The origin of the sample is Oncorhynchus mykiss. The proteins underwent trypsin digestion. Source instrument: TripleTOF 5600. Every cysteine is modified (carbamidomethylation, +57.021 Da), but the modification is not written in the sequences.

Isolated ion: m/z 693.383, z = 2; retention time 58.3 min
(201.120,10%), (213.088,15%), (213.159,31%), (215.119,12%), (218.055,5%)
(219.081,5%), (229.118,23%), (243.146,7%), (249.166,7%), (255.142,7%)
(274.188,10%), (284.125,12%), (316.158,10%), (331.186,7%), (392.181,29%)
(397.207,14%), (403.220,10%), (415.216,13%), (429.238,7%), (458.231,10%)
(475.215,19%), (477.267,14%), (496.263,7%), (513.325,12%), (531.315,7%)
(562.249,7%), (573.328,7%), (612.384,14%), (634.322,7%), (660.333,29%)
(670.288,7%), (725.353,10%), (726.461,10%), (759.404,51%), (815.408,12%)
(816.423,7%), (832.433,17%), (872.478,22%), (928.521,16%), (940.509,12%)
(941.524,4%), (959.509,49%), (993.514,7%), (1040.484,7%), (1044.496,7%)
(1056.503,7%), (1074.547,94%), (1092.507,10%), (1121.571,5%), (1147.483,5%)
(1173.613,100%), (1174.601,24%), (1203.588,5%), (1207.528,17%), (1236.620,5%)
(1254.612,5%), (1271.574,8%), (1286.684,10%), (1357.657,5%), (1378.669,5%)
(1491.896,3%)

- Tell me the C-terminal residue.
  Arginine (R).

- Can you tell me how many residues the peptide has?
  Residue count: 12.

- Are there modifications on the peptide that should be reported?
  No reportable modification.

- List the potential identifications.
  VLVDSLVEQEVR
Reliability: almost certain, 99%
Also possible: none

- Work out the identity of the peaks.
  274.188 → y2
660.333 → y5
759.404 → y6
872.478 → y7
959.509 → y8
1074.547 → y9
1173.613 → y10
1286.684 → y11
213.159 → b2
229.118 → int(VE)
415.216 → int(LVDS)
429.238 → int(SLVE)

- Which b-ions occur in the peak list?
  b2.

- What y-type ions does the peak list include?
  y2, y5, y6, y7, y8, y9, y10 and y11.